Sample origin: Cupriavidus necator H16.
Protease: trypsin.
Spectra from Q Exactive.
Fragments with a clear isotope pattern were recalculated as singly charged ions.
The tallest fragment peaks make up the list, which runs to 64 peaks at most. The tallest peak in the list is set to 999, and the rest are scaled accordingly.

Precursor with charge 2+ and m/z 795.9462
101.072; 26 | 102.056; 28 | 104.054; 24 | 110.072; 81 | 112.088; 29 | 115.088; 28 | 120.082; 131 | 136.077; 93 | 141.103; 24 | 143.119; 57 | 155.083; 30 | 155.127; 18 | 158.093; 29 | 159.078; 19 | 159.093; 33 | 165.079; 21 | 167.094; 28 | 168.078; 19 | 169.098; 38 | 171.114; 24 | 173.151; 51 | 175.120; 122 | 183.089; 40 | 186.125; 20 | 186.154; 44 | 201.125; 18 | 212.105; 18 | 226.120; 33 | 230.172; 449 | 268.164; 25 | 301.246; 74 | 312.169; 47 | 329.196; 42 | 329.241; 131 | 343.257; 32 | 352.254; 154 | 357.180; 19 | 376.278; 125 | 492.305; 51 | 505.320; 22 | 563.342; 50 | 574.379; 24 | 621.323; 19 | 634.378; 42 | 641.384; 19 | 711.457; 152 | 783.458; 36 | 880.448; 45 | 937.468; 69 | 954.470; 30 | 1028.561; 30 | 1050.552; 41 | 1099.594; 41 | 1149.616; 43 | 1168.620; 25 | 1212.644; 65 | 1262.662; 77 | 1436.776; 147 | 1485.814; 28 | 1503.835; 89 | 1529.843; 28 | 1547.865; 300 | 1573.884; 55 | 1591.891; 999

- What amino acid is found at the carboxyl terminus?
  The residue is arginine (R).

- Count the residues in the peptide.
  Number of residues: 13.

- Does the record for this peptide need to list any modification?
  Yes; a TMT 6/10/11-plex tag on the N-terminus and deamidation on N6.

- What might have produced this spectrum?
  {"(tmt)-VYAAMN(deam)GLVLPGR": "98%"}

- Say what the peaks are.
  imm M at 104.054 | imm R-NH3 at 112.088 | imm Y at 136.077 | y1-NH3 at 158.093 | y1 at 175.120 | cleaved tag at 230.172 | a1 at 301.246 | y3-NH3 at 312.169 | y3 at 329.196 | b1 at 329.241 | b2 at 492.305 | b3 at 563.342 | b4 at 634.378 | y7 at 711.457 | b6 at 880.448 | b7 at 937.468 | y10 at 1028.561 | b8 at 1050.552 | y11 at 1099.594 | b9 at 1149.616 | y12 at 1262.662